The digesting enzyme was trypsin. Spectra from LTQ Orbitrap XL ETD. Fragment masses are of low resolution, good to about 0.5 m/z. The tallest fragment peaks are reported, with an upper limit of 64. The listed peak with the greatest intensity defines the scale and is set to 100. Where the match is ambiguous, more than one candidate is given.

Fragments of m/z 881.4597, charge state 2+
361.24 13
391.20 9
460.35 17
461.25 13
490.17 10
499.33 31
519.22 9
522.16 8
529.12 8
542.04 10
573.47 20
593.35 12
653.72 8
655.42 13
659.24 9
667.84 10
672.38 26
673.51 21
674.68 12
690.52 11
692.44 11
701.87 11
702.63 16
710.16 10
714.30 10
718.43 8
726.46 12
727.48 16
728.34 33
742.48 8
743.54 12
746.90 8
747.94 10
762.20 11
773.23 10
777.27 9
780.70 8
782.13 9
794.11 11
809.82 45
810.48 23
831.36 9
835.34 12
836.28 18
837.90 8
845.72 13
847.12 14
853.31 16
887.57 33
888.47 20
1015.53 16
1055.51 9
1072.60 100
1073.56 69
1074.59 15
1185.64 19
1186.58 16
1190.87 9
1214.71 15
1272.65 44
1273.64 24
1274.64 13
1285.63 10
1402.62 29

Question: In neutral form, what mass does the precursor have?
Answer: 1760.905 Da; that is (m/z − 1.00728) times 2.

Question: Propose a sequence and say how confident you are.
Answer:
* LYNVSLGQGQEIVADR (99%)

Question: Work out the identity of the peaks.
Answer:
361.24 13 y3
391.20 9 b3
460.35 17 y4
461.25 13 unassigned
490.17 10 b4
499.33 31 y9-H2O^2+
519.22 9 unassigned
522.16 8 unassigned
529.12 8 unassigned
542.04 10 unassigned
573.47 20 y5
593.35 12 y11^2+
653.72 8 unassigned
655.42 13 unassigned
659.24 9 unassigned
667.84 10 unassigned
672.38 26 b6-H2O
673.51 21 unassigned
674.68 12 unassigned
690.52 11 b6
692.44 11 unassigned
701.87 11 unassigned
702.63 16 y6
710.16 10 unassigned
714.30 10 unassigned
718.43 8 unassigned
726.46 12 unassigned
727.48 16 unassigned
728.34 33 unassigned
742.48 8 unassigned
743.54 12 y14^2+
746.90 8 unassigned
747.94 10 unassigned
762.20 11 unassigned
773.23 10 unassigned
777.27 9 unassigned
780.70 8 unassigned
782.13 9 unassigned
794.11 11 unassigned
809.82 45 unassigned
810.48 23 unassigned
831.36 9 unassigned
835.34 12 unassigned
836.28 18 unassigned
837.90 8 unassigned
845.72 13 unassigned
847.12 14 unassigned
853.31 16 unassigned
887.57 33 y8
888.47 20 y8 isotope
1015.53 16 y9
1055.51 9 y10-NH3
1072.60 100 y10
1073.56 69 y10 isotope
1074.59 15 unassigned
1185.64 19 y11
1186.58 16 y11 isotope
1190.87 9 unassigned
1214.71 15 unassigned
1272.65 44 y12
1273.64 24 y12 isotope
1274.64 13 unassigned
1285.63 10 b12-NH3
1402.62 29 unassigned

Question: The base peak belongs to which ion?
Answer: The signal at m/z 1072.60 corresponds to y10, namely the last 10 residues (GQGQEIVADR), charge 1+.

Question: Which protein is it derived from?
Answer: AAA+ ATPase domain-containing protein (TCDM_04102, V5DIG4), residues 4013 to 4028.

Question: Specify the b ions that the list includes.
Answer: b3, b4 and b6.